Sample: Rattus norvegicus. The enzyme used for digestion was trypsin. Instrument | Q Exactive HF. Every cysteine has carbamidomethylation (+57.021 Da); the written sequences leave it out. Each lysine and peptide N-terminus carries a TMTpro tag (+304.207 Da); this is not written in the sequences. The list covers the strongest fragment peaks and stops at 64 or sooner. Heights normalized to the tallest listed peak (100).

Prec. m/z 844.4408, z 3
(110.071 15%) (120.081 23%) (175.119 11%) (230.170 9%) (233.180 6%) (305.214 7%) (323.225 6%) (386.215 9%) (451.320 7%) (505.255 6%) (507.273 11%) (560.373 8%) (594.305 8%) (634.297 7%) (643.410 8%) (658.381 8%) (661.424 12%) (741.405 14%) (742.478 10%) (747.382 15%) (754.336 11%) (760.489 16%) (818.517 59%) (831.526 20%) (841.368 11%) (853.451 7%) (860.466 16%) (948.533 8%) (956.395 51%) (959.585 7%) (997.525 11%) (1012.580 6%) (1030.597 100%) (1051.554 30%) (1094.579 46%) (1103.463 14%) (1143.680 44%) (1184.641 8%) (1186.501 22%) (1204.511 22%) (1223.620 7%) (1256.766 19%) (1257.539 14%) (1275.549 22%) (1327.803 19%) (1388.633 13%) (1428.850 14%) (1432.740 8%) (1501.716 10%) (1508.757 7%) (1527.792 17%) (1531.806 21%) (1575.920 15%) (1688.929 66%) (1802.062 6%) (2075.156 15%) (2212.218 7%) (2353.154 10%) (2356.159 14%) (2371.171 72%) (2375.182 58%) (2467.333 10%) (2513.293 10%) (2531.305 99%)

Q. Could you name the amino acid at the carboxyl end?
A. Arginine, i.e. R.

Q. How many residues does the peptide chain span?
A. It has 17 residues.

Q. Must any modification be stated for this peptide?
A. Nope.

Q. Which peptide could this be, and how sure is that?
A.
- SDSCSDFTAILPDKPNR (99%)

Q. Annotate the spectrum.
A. {"120.08": "imm(F)", "175.12": "y1", "305.21": "intact tag", "386.22": "y3", "507.27": "b2", "594.31": "b3", "754.34": "b4", "818.52": "y4", "841.37": "b5", "956.40": "b6", "1012.58": "y6-H2O", "1030.60": "y6", "1103.46": "b7", "1143.68": "y7", "1186.50": "b8-H2O", "1204.51": "b8", "1256.77": "y8", "1257.54": "b9-H2O", "1275.55": "b9", "1327.80": "y9", "1388.63": "b10", "1428.85": "y10", "1501.72": "b11", "1575.92": "y11", "2531.31": "p"}

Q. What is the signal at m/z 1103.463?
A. mz=1103.463; ion=b7; description=the first 7 residues (SDSCSDF), charge 1+